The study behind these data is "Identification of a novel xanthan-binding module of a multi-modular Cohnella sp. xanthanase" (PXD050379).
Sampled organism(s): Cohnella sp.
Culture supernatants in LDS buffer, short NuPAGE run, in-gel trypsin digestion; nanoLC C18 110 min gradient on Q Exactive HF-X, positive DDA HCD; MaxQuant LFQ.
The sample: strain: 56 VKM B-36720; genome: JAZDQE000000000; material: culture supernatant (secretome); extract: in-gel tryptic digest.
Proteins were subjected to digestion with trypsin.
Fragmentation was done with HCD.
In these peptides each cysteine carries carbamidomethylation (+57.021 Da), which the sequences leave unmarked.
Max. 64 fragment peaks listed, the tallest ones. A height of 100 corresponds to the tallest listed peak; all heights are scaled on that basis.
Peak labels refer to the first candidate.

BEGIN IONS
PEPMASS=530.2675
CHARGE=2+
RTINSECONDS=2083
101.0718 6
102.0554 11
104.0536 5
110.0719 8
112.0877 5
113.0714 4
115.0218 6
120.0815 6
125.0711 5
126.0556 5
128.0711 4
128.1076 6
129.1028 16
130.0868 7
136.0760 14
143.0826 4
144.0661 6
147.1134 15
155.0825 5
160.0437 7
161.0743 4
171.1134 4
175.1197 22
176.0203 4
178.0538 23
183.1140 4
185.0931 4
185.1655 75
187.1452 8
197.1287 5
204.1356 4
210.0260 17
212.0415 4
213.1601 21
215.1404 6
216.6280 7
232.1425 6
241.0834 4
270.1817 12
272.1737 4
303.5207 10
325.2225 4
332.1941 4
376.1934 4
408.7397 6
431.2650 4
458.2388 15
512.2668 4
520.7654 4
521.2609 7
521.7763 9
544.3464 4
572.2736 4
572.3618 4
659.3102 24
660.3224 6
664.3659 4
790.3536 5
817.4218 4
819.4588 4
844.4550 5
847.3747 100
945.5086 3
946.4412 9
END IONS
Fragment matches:
175.1197 → y1 +R
232.1425 → y2 +G
458.2388 → y4 +PE
572.2736 → y5 +N
659.3102 → y6 +S
790.3536 → y7 +M
847.3747 → y8 +G
946.4412 → y9 +V
213.1601 → b2 +LV
270.1817 → b3 +G
185.1655 → a2
521.2609 → precursor-18^2
102.0554 → immonium E
104.0536 → immonium M
112.0877 → immonium R-17
First choice: LVGMSNPEGR (0.99)
Elemental formula: C43H74N14O15S
Calculated mass: 1058.5179 Da
Mass error: +2.4 ppm
Cleavages seen: 8 of 9
Protein match: ABC transporter ATP-binding protein (KB449_21920, A0ABT6TLD2)